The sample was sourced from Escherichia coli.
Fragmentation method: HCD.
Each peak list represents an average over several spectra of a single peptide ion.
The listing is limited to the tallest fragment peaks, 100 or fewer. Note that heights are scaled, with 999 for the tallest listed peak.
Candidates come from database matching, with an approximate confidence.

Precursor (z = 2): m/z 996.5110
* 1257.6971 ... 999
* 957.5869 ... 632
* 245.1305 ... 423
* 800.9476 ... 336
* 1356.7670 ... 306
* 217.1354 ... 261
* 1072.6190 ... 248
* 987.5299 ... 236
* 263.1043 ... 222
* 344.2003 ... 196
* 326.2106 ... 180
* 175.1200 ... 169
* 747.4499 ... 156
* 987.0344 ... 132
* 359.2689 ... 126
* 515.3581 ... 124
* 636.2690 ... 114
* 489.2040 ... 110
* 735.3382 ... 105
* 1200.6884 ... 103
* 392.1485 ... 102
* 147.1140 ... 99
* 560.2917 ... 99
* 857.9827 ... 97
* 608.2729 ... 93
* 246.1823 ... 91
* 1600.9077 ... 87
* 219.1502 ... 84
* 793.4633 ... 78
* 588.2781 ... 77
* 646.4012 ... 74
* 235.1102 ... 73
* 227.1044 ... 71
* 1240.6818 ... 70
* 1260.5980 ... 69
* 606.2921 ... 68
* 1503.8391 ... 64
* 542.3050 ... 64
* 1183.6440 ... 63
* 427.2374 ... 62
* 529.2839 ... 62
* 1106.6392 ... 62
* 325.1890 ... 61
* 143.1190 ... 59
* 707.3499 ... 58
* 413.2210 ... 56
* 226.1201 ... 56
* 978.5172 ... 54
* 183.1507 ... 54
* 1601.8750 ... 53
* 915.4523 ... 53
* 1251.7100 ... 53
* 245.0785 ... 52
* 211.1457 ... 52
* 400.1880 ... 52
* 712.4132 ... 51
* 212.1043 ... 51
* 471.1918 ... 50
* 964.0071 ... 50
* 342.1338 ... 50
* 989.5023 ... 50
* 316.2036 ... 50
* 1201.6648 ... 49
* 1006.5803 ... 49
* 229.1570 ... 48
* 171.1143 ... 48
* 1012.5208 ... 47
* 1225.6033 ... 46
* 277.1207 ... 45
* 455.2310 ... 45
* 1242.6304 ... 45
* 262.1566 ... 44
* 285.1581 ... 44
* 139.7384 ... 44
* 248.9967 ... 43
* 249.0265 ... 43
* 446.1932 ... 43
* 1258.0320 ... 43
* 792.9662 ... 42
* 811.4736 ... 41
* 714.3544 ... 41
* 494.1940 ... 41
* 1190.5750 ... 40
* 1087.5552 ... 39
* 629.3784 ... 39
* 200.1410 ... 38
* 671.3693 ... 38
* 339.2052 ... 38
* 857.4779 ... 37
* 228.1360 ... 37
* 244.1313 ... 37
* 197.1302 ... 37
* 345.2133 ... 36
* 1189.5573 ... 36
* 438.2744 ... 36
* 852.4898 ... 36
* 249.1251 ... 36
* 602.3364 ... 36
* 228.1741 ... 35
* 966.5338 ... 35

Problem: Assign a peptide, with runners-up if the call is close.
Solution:
1) FDEPFVGQDPITMGVLVK | 0.99

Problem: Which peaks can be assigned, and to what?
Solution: 1257.6971 [y(12)+] | 957.5869 [y(9)+] | 245.1305 [int(PF)] | 800.9476 [y(15)++] | 1356.7670 [y(13)+] | 217.1354 [int(PF-CO)] | 1072.6190 [y(10)+] | 263.1043 [b(2)+] | 344.2003 [int(PFV)] | 747.4499 [y(7)+] | 359.2689 [y(3)+] | 515.3581 [y(5)+] | 636.2690 [b(5)+] | 489.2040 [b(4)+] | 735.3382 [b(6)+] | 1200.6884 [y(11)+] | 392.1485 [b(3)+] | 147.1140 [y(1)+] | 608.2729 [a(5)+] | 246.1823 [y(2)+] | 1600.9077 [y(15)+] | 646.4012 [y(6)+] | 235.1102 [a(2)+] | 227.1044 [int(EP)] | 1240.6818 [y(12)-NH3+] | 1503.8391 [y(14)+] | 1183.6440 [y(11)-NH3+] | 529.2839 [int(PFVGQ)] | 707.3499 [a(6)+] | 183.1507 [int(PI-CO)] | 245.0785 [int(DE)] | 211.1457 [int(PI)] | 400.1880 [int(VGQD)] | 471.1918 [b(4)-H2O+] | 342.1338 [int(DEP)] | 229.1570 [y(2)-NH3+] | 285.1581 [int(VGQ)] | 629.3784 [y(6)-NH3+] | 228.1741 [y(2)-H2O+]